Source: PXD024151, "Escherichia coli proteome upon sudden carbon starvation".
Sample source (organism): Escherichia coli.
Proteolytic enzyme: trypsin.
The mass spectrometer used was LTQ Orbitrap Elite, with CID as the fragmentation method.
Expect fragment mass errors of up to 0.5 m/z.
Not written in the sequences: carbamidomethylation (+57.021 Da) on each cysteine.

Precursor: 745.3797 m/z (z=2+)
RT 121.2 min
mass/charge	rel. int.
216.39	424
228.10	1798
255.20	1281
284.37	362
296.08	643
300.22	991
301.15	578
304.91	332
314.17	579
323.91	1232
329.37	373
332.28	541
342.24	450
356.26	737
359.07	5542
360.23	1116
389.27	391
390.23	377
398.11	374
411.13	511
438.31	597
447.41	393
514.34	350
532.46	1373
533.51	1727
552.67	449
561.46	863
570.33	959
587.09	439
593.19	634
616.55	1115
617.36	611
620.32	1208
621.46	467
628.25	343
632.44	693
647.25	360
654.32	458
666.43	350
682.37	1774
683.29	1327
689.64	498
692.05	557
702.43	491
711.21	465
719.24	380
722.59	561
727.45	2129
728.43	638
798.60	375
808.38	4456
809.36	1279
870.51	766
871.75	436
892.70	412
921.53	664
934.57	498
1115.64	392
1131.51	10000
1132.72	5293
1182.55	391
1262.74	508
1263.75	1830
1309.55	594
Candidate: NLMPLLGMGGETEK, probability 90%
PTMs: none
Chemical formula: C63H108N16O21S2
Monoisotopic mass: 1488.7316 Da
Mass error: +8.9 ppm
Cleavages seen: 5 of 13
Precursor neutral mass: 1488.745 Da
Residues the ladder does not order: N1-L2, P4-L5, G7-M8, G9-K14
Assignments:
228.10	b2
342.24	b3-NH3
359.07	b3
360.23	b3+i
438.31	b4-H2O
620.32	y6
621.46	y6+i
654.32	a6
682.37	b6
808.38	y8
809.36	y8+i
870.51	b8
921.53	y9
1131.51	y11
1262.74	y12